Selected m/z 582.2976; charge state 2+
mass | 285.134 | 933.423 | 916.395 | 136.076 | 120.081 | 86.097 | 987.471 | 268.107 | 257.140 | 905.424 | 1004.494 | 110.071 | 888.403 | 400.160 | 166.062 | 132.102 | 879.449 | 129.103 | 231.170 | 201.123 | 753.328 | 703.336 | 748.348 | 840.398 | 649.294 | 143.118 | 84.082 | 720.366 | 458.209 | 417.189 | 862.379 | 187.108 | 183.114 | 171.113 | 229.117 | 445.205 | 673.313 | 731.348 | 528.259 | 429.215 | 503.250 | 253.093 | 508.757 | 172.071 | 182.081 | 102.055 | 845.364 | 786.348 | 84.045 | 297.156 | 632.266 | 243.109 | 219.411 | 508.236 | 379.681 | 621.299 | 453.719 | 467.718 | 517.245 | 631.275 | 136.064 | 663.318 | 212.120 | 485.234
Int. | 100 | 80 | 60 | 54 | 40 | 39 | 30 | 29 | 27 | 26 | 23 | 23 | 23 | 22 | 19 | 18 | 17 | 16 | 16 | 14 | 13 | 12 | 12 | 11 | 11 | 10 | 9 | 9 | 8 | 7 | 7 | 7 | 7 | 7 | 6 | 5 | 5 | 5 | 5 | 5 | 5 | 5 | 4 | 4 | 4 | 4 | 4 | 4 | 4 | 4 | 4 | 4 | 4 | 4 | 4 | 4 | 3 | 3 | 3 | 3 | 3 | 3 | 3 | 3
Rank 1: FHDKYGNAVL
Probability: 99%
Calculated monoisotopic mass: 1162.5771 Da
Explained intensity: 66%
Bond coverage: 8 of 9
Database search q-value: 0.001
Measured neutral mass: 1162.581 Da
Fragment matches: 285.134 (b2) | 933.423 (b8) | 916.395 (b8-NH3) | 136.076 (Imm-Y) | 120.081 (Imm-F) | 86.097 (Imm-L/I) | 257.140 (a2) | 905.424 (a8) | 110.071 (Imm-H) | 400.160 (b3) | 132.102 (y1) | 879.449 (y8) | 231.170 (y2) | 748.348 (b6) | 143.118 (int(AV-CO)) | 84.082 (Imm-K-NH3) | 458.209 (b8-H2O++) | 862.379 (b7) | 171.113 (int(AV)) | 673.313 (b5-H2O) | 528.259 (b4) | 253.093 (int(HD)) | 508.757 (y9++) | 172.071 (int(GN)) | 845.364 (b7-NH3) | 243.109 (int(GNA)) | 508.236 (b9-NH3++)

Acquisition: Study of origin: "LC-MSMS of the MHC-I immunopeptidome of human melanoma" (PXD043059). This sample is of Homo sapiens origin. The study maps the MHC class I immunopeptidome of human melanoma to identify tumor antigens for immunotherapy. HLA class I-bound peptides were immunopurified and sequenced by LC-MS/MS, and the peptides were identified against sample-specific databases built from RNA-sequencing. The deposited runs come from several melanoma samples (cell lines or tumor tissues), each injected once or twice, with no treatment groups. Experimental condition: extract: MHC class I immunoprecipitated peptides. The peptides went into the measurement without being digested by a protease. What were the spectra measured on? orbitrap.